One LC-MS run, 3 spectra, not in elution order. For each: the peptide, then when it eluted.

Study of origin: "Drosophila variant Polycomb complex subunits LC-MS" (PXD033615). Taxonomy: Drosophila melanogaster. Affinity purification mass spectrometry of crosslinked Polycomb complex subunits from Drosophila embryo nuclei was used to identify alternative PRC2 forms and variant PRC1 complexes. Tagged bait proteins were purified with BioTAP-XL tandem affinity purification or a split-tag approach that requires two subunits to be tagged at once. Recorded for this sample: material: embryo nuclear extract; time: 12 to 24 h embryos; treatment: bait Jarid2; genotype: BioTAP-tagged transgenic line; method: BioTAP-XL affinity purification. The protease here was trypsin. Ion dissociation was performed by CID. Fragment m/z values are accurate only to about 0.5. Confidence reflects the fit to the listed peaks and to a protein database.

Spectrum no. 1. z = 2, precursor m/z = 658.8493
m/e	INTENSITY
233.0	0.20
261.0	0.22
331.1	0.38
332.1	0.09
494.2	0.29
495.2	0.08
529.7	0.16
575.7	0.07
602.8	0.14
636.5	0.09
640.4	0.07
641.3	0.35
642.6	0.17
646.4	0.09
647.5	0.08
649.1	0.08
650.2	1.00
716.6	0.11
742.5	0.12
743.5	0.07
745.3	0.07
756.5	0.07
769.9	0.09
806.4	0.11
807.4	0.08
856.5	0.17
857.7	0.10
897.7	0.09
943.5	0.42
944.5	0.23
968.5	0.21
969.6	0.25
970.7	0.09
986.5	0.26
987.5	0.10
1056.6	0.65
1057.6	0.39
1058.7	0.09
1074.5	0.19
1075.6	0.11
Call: IFISNTFYPSK
Conf.: 99%
Other contenders: none in contention
Matched peaks:
  233.0 a2
  261.0 b2
  331.1 y3
  494.2 y4
  495.2 y4 13C
  641.3 y5
  650.2 prec-H2O 2+
  742.5 y6
  743.5 y6 13C
  806.4 b7-NH3
  856.5 y7
  857.7 y7 13C
  943.5 y8
  944.5 y8 13C
  968.5 b8-H2O
  969.6 b8-NH3
  970.7 b8-NH3 13C
  986.5 b8
  987.5 b8 13C
  1056.6 y9
  1057.6 y9 13C
RT: 47.7 min

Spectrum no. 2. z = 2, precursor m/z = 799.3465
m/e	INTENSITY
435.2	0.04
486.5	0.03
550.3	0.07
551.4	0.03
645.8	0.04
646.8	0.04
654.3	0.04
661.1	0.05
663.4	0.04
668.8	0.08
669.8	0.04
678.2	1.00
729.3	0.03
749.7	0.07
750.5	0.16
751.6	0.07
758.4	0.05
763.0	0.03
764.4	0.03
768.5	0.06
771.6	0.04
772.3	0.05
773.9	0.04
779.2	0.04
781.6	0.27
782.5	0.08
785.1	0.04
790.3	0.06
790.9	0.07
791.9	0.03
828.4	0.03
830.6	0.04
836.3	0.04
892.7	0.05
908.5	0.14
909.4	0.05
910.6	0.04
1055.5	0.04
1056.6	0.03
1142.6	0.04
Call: ENPDSM(+15.99)GTSLDM(+15.99)LR
Conf.: 99%
Other contenders: none in contention
Matched peaks:
  435.2 y3
  550.3 y4
  551.4 y4 13C
  663.4 y5
  668.8 y12-H2O 2+
  678.2 y12 2+
  729.3 b7-H2O
  750.5 y6
  751.6 y6 13C
  908.5 y8
  909.4 y8 13C
  1055.5 y9
  1056.6 y9 13C
  1142.6 y10
RT: 33.2 min

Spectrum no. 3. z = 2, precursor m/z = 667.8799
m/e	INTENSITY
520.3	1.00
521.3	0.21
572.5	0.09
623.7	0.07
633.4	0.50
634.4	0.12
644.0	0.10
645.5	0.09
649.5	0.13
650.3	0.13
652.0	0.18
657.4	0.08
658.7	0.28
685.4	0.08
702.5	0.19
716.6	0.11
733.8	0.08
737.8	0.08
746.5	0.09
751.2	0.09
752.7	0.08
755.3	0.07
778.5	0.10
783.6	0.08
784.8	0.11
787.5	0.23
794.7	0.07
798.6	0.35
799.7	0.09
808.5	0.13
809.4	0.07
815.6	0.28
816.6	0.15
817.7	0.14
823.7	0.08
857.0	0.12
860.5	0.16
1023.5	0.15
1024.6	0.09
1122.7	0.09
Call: LVVYNIIPTM(+15.99)R
Conf.: 99%
Other contenders: none in contention
Matched peaks:
  520.3 y4
  521.3 y4 13C
  633.4 y5
  634.4 y5 13C
  685.4 b6-NH3
  702.5 b6
  746.5 y6
  787.5 a7
  798.6 b7-NH3
  799.7 b7-NH3 13C
  815.6 b7
  816.6 b7 13C
  860.5 y7
  1023.5 y8
  1024.6 y8 13C
  1122.7 y9
RT: 51.5 min